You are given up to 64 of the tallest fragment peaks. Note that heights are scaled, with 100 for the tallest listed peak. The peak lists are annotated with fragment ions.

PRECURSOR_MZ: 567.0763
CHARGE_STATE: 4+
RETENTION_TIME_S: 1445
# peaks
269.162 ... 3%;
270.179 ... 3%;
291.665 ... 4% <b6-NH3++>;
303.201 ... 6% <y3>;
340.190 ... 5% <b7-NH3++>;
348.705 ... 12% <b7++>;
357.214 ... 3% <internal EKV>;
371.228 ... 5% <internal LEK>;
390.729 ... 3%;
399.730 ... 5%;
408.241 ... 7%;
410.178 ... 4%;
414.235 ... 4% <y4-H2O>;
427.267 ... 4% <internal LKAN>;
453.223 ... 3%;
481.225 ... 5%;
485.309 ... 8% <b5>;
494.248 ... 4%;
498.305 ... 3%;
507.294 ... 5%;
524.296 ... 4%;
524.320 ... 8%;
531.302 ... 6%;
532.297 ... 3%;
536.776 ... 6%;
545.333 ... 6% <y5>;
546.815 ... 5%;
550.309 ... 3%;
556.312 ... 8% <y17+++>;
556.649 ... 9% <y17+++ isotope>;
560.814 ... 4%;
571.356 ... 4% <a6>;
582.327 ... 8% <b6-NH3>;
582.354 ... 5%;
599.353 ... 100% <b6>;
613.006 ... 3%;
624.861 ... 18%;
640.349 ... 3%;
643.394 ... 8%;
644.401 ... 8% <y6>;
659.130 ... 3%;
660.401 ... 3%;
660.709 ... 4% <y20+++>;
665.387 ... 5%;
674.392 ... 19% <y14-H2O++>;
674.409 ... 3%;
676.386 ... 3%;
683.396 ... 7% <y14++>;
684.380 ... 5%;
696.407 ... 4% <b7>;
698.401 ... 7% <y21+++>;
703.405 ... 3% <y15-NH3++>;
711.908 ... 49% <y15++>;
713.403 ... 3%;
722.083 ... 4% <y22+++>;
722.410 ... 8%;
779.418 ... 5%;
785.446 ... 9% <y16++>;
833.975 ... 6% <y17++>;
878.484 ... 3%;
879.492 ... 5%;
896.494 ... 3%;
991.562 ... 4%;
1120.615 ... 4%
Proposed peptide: TALKANPFGGASHAKGIVLEKVG
Conf.: very high, 99%
Modified residues: none; Calculated mass: 2264.2641 Da; Precursor error: +5.3 ppm; Intensity explained: 63%; Protein's organism: Mus musculus; Observed mass: 2264.276 Da

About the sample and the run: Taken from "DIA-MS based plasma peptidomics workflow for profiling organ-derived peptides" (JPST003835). Material from Mus musculus was analysed. Conditions of this sample: material: pancreas; extract: endogenous peptide extract. Keep in mind that nobody digested this sample with a protease before measuring it. The instrument was timsTOF HT.